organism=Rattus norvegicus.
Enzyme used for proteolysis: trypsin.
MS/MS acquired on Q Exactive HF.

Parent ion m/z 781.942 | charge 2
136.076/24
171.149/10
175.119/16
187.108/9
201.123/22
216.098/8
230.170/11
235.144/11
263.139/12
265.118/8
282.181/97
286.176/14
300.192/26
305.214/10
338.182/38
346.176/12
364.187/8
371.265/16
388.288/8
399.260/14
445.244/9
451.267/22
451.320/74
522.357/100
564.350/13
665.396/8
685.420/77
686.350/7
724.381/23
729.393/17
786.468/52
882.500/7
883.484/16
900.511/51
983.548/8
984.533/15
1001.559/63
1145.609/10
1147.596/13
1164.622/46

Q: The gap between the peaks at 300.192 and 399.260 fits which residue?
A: A gap of 99.068 fits valine (V), residue mass 99.068.

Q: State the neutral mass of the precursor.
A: Result 1561.869 Da; calc: (m/z − 1.00728) × 2.

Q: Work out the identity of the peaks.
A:
136.076,imm. Y
187.108,internal SV
201.123,b2+
216.098,internal TN
235.144,internal VY-CO
263.139,internal VY
265.118,internal YT
282.181,b3-H2O+
286.176,internal SVV
300.192,b3+
305.214,whole tag
346.176,internal VYT-H2O
364.187,internal VYT
371.265,a4+
399.260,b4+
451.320,y1+
522.357,y2+
685.420,y3+
786.468,y4+
882.500,y5-H2O+
883.484,y5-NH3+
900.511,y5+
983.548,y6-H2O+
984.533,y6-NH3+
1001.559,y6+
1147.596,y7-NH3+
1164.622,y7+

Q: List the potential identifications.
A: LSVVYTNTYAK[+304.2071]
How sure: very high, 99%

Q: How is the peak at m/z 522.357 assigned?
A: Assignment for m/z 522.357: y2+, i.e. the last 2 residues (AK), charge 1+.

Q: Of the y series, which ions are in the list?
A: y1, y2, y3, y4, y5, y6 and y7.

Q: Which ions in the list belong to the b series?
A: b2, b3 and b4.

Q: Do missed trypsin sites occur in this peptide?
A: No.